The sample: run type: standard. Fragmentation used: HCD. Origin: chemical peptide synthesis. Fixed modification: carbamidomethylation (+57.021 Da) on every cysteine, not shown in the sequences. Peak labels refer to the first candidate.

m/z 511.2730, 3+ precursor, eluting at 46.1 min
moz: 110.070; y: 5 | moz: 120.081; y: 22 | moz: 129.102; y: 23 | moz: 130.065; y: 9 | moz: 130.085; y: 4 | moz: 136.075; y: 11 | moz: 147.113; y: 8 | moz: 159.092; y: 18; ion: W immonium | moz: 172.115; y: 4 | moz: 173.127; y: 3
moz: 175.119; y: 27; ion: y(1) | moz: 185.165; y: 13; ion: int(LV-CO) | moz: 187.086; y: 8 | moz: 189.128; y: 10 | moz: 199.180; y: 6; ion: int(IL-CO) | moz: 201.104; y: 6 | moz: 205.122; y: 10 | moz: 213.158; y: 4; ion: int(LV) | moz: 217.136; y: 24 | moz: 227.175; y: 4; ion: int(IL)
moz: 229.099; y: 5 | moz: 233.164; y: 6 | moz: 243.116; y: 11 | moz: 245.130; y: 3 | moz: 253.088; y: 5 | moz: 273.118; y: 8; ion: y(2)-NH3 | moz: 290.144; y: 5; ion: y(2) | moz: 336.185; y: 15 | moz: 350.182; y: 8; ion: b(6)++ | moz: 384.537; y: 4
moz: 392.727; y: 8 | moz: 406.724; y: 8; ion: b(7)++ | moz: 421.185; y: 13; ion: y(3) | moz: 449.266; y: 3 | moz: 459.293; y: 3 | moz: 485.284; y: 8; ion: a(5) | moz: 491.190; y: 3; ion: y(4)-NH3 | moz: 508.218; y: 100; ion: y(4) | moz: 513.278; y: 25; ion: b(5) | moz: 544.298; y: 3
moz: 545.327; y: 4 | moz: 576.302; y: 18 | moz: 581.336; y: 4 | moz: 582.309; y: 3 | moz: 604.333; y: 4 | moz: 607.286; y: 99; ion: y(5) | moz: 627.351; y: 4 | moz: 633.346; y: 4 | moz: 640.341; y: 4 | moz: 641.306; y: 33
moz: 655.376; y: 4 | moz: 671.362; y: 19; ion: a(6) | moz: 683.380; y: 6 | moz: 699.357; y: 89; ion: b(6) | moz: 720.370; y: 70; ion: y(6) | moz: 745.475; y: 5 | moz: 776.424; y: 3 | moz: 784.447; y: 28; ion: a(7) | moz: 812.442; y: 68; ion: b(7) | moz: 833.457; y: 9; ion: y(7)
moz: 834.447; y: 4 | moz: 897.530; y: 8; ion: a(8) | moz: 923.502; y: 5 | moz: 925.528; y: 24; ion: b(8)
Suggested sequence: AREGVWILVSMDR
Conf.: secure
Mods: none
Calculated monoisotopic mass: 1530.7977 Da
Observed mass: 1530.797 Da
Order not fixed by the main ion series: A1-V5